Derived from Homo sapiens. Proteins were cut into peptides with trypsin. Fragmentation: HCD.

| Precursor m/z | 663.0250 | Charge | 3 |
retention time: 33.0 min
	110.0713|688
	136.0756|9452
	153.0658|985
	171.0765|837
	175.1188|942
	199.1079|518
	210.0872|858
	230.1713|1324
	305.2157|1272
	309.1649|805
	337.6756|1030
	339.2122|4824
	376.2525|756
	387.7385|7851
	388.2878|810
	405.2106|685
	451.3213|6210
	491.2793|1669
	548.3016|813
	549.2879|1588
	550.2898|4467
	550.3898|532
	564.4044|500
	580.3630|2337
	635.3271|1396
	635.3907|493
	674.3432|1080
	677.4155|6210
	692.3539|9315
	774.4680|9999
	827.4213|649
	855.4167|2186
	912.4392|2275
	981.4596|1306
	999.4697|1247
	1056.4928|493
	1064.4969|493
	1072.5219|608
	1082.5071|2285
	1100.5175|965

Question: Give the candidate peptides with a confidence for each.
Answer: (+304.21)-ADGSGYGSTLPPEK(+304.21) (99%)

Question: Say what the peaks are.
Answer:
  451.32 y1
  580.36 y2
  677.42 y3
  339.21 y3²⁺
  774.47 y4
  387.74 y4²⁺
  376.25 b1
  491.28 b2
  548.30 b3
  635.33 b4
  692.35 b5
  855.42 b6
  912.44 b7
  999.47 b8
  1100.52 b9
  674.34 b5-H2O
  981.46 b8-H2O
  1082.51 b9-H2O
  827.42 a6
  1072.52 a9
  136.08 imm. Y
  305.22 cleaved tag

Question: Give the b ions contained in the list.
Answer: b1, b2, b3, b4, b5, b6, b7, b8 and b9.

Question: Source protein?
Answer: Afadin (AFDN, P55196), residues 370 to 383.